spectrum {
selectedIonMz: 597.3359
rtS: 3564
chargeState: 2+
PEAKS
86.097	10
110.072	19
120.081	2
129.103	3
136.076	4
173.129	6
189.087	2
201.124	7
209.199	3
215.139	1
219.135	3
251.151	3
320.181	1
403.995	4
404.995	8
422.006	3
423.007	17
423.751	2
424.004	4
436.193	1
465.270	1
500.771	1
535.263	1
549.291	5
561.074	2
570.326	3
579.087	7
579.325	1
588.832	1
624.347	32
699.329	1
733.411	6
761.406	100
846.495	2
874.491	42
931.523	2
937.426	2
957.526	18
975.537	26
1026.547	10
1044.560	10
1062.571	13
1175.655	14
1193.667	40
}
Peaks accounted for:
m/z 219.135: y2 +SL
m/z 320.181: y3 +T
m/z 570.326: y5 +HL
m/z 624.347: b6
m/z 761.406: b7 +H
m/z 874.491: b8 +L
m/z 975.537: b9 +T
m/z 1062.571: b10 +S
m/z 201.124: y2-H2O
m/z 957.526: b9-H2O
m/z 1044.560: b10-H2O
m/z 733.411: a7
m/z 846.495: a8
m/z 1193.667: precursor
m/z 189.087: int(TS)
m/z 215.139: int(LT)
m/z 251.151: int(HL)
m/z 86.097: immonium L/I
m/z 110.072: immonium H
Rank 1: RPSSPVHLTSL
Posterior probability: 0.99
Mods: none | Chemical formula: C52H88N16O16 | Theoretical neutral mass: 1192.6564 Da | Mass error: +0.7 ppm | Share of listed intensity explained: 76% | Bonds covered: 5 of 10 | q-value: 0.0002 | Protein match: Mucin-16 (MUC16, Q8WXI7) | Residues: 6534-6544 | Species: Homo sapiens | Precursor neutral mass: 1192.657 Da | Residues whose order the peaks leave open: R1-V6

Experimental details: The sample originates from Homo sapiens. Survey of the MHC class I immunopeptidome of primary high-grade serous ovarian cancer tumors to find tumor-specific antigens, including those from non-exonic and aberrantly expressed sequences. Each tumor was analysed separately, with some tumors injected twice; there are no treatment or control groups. Note that the peptides were measured with no protease digestion. Spectra from Q Exactive HF.